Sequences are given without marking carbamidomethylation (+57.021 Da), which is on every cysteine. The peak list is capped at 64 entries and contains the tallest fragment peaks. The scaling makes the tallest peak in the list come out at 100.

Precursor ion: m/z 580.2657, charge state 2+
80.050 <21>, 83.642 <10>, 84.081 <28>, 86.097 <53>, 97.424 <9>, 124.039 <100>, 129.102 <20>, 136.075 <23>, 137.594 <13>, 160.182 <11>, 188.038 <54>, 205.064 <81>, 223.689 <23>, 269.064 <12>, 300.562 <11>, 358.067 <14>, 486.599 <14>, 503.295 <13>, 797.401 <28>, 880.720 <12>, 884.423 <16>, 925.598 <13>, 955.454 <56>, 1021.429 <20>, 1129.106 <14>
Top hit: GM[Oxidation]ASYMASLGR 0.90
Theoretical neutral mass: 1158.5162 Da | Error: +0.6 ppm | Share of listed intensity explained: 40% | Backbone bonds with an ion: 4 of 10 | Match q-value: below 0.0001 | Protein: Inosine-5'-monophosphate dehydrogenase (guaB, A0A060HU17) | Observed mass: 1158.517 Da | Order taken from the database: G1-M2, Y5-M6, A7-R11
Annotated peaks: {"y5": 503.295, "y7": 797.401, "y8": 884.423, "y9": 955.454, "b2": 205.064, "immonium L/I": 86.097, "immonium Y": 136.075}

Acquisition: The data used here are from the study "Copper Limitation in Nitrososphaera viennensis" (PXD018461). The sample was prepared from Nitrososphaera viennensis EN76. The enzyme used for digestion was trypsin. Analysis was carried out on Q Exactive Plus. Peaks come from MaxQuant's processed lists, in which most multiply charged fragments are given as 1+.